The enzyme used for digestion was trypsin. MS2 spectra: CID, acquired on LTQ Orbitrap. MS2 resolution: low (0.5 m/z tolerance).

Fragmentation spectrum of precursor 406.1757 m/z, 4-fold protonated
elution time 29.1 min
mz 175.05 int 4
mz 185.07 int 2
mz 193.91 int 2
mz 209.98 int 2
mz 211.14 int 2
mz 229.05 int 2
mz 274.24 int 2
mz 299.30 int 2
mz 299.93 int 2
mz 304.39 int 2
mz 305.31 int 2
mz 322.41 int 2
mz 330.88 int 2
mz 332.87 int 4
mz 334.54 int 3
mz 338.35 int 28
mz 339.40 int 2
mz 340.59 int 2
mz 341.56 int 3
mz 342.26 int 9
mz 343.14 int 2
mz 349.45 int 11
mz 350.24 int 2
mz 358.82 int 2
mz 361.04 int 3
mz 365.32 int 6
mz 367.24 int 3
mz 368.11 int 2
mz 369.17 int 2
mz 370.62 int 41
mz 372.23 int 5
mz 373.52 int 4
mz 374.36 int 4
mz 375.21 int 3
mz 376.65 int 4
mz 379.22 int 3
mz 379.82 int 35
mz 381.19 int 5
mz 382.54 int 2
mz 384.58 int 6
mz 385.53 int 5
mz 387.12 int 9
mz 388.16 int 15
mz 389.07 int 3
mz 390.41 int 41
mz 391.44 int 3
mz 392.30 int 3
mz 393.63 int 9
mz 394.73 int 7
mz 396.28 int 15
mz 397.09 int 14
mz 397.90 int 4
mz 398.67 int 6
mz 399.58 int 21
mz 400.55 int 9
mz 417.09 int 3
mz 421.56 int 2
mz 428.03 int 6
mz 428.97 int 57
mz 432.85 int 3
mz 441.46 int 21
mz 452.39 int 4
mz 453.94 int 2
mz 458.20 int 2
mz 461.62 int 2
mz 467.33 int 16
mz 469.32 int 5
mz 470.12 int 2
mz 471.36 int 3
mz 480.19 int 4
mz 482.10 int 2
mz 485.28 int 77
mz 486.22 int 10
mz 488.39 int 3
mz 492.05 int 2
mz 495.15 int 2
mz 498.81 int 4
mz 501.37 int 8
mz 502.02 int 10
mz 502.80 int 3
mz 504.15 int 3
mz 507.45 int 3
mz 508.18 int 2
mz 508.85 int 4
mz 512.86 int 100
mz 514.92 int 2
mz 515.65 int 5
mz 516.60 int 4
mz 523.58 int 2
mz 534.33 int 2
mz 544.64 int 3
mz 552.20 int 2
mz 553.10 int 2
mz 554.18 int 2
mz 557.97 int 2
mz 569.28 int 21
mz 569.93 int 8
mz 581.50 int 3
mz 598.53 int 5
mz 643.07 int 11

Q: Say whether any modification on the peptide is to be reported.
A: Yes (oxidation on M5, carbamidomethylation on C7, carbamidomethylation on C8 and oxidation on M10).

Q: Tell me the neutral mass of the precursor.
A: Applying (m/z − 1.00728) × 4 yields 1620.674 Da.

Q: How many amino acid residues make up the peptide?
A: 12 residues long.

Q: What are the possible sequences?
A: HGKYM[Oxidation]AC[Carbamidomethyl]C[Carbamidomethyl]LM[Oxidation]YR
How sure: 90%
Other contenders: none close

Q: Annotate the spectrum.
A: 512.86 = b8++; 485.28 = y3; 428.97 = b10+++; 379.82 = y5++ or b9+++; 338.35 = y2; 467.33 = y3-H2O; 643.07 = b10++; 342.26 = b8+++

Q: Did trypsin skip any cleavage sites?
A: The count is 1, after K3.

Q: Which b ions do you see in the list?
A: b8 and b10.